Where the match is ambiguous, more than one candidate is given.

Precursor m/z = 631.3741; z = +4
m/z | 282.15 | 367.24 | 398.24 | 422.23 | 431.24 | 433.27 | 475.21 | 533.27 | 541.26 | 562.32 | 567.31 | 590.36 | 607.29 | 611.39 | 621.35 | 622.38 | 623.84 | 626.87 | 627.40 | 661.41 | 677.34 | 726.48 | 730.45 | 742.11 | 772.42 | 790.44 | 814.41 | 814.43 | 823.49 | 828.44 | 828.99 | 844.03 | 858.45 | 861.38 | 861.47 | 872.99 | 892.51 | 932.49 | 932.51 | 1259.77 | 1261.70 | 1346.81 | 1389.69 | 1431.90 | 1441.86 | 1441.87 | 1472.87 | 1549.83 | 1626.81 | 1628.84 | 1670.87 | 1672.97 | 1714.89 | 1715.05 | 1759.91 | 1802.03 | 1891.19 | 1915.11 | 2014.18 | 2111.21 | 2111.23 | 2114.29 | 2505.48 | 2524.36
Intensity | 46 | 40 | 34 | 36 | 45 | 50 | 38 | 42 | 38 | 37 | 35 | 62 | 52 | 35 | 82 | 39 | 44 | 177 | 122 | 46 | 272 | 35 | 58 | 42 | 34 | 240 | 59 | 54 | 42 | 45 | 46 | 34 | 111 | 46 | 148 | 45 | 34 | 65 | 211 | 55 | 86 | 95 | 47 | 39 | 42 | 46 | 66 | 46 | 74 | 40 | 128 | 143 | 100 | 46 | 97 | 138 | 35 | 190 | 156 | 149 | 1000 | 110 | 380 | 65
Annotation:
y20+: 2111.23
y6+: 677.34
y7+: 790.44
y9+: 932.51
y18+: 1915.11
precursor-H2O++++: 626.87
y19+: 2014.18
y8+: 861.47
y16+: 1672.97
y17+: 1802.03
b13-H2O+: 1346.81
y14+: 1472.87
b6-H2O+: 590.36
b14-H2O++: 730.45
b12-H2O+: 1259.77
y4+: 433.27
b17-H2O+: 1715.05
b3-NH3+: 282.15
y8++: 431.24
y21+++: 742.11
y5+: 562.32
y8-H2O++: 422.23
y7-H2O+: 772.42
y17-H2O++: 892.51
Best hit: QGLLPVLESLKVSILAAIDEASKK (confidence 0.99)
Elemental formula: C114H200N28O35 | Error: -2.3 ppm | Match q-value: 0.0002 | From protein: Apolipoprotein A-I (APOA1, P15497) | Species: Bos taurus | Stretches of unproven order: Q1-L3, S9-L10, K11-L15, A21-K24

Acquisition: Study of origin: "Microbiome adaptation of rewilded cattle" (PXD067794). The analysed material came from Bos taurus. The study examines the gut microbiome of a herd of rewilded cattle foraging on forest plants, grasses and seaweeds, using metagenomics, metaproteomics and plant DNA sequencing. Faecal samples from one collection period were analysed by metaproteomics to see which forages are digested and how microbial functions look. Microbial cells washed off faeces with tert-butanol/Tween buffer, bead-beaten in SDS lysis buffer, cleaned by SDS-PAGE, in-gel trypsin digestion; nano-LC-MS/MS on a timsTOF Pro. The sample: material: feces; setting: rewilded free-ranging herd, forest and coastal foraging; extract: microbial cell protein, in-gel tryptic digest. The protease used was trypsin. Spectra from timsTOF Pro.